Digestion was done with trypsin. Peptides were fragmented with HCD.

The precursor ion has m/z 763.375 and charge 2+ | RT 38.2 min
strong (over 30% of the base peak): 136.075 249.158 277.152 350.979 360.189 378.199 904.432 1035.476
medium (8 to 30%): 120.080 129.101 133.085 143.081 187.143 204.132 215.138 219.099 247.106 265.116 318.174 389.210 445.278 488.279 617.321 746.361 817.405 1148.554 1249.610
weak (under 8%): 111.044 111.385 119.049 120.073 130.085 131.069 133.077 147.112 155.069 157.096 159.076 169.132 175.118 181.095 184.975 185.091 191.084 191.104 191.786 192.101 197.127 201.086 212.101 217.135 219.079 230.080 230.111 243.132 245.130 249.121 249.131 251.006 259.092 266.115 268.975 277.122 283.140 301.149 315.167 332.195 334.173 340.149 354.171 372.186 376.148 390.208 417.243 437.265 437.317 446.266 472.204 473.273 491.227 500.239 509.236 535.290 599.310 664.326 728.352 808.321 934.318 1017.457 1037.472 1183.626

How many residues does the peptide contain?
The peptide is 14 residues long.

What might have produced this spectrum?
{"IYTIMSAEEVANGK": "99%"}

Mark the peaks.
{"147.112": "y1", "204.132": "y2", "318.174": "y3", "389.210": "y4", "488.279": "y5", "617.321": "y6", "746.361": "y7", "817.405": "y8", "904.432": "y9", "1035.476": "y10", "1148.554": "y11", "1249.610": "y12", "277.152": "b2", "378.199": "b3", "129.101": "y1-H2O", "130.085": "y1-NH3", "301.149": "y3-NH3", "372.186": "y4-NH3", "599.310": "y6-H2O", "728.352": "y7-H2O", "1017.457": "y10-H2O", "509.236": "y10-H2O^2+", "360.189": "b3-H2O", "473.273": "b4-H2O", "249.158": "a2", "159.076": "int. SA", "187.143": "int. TI-CO", "191.084": "int. MS-CO", "197.127": "int. TI-H2O", "201.086": "int. AE", "215.138": "int. TI", "217.135": "int. IM-CO", "219.079": "int. MS", "245.130": "int. IM", "247.106": "int. YT-H2O", "259.092": "int. EE", "265.116": "int. YT", "136.075": "Imm-Y"}

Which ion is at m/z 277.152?
That peak, m/z 277.152, is b2: the first 2 residues (IY), charge 1+.